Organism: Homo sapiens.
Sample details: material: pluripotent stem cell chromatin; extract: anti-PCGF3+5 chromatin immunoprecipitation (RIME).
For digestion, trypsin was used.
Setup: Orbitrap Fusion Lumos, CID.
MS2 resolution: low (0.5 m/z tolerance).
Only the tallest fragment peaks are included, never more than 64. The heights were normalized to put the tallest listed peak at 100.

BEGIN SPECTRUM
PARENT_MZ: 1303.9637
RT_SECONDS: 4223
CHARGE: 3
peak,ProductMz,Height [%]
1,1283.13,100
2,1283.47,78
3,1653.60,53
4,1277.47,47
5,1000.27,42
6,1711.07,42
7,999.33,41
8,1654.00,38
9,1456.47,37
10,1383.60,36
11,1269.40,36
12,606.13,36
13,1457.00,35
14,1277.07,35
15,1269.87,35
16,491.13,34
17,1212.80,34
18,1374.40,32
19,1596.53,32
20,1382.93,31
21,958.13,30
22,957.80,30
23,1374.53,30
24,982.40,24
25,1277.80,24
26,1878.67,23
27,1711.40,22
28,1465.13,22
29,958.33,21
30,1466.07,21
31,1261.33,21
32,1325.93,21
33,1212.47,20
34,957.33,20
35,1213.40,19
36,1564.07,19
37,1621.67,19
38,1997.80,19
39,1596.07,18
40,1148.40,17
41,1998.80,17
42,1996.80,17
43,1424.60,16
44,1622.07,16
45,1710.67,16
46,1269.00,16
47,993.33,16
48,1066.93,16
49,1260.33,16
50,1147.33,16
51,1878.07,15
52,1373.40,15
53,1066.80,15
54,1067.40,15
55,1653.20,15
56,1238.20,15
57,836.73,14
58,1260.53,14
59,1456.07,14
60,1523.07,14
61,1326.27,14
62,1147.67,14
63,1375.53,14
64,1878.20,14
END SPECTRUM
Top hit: [TMTpro]-ADN[Deamidated]NFN[Deamidated]K[TMTpro]EQQNAFYEILNM[Oxidation]PNLNEEQR (30%) or [TMTpro]-ADN[Deamidated]NFNK[TMTpro]EQQN[Deamidated]AFYEILNM[Oxidation]PNLNEEQR (10%) or [TMTpro]-ADN[Deamidated]NFNK[TMTpro]EQ[Deamidated]QNAFYEILNM[Oxidation]PNLNEEQR (10%) or [TMTpro]-ADNNFN[Deamidated]K[TMTpro]EQQN[Deamidated]AFYEILNM[Oxidation]PNLNEEQR (5%)
Same sequence; the site is what is uncertain.
Observed mass: 3908.869 Da
Labelled peaks, taking the likeliest candidate: b_2+ 491.13; b_3+ 606.13; b_9++ 836.73; b_11++ 957.80; b_6+ 982.40; b_12++ 993.33; y_8+ 999.33; b_13++ 1066.93; b_14++ 1148.40; b_15++ 1212.80; y_10+ 1260.33; b_16++ 1269.40; b_17++ 1325.93; y_11+ 1373.40; b_18++ 1382.93; b_19++ 1456.47; y_21++ 1465.13; y_23++ 1596.07; y_24++ 1653.20; y_25++ 1710.67; y_16+ 1996.80; y_16+ iso1 1997.80